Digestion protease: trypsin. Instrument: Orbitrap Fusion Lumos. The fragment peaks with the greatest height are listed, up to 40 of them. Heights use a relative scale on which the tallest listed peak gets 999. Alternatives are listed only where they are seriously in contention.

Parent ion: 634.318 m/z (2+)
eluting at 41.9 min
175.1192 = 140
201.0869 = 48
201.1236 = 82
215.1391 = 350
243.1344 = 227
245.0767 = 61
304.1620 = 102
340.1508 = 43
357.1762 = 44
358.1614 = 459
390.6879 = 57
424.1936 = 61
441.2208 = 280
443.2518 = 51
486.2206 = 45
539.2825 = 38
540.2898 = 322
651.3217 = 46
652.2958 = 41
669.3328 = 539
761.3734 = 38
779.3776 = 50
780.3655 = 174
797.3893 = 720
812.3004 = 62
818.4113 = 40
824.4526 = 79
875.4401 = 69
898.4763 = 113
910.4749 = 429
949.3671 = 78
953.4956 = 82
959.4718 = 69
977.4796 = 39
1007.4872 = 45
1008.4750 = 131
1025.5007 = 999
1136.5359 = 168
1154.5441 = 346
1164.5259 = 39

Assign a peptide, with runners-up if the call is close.
1. LEDLQEVHER (confidence 99%)

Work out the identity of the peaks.
175.1192  y1
215.1391  a2
243.1344  b2
245.0767  internal ED
304.1620  y2
340.1508  b3-H2O
357.1762  internal DLQ
358.1614  b3
390.6879  y6-NH3++
424.1936  y3-NH3
441.2208  y3
486.2206  internal EDLQ
540.2898  y4
651.3217  y5-H2O
669.3328  y5
779.3776  y6-H2O
780.3655  y6-NH3
797.3893  y6
910.4749  y7
1007.4872  y8-H2O
1008.4750  y8-NH3
1025.5007  y8
1136.5359  y9-H2O
1154.5441  y9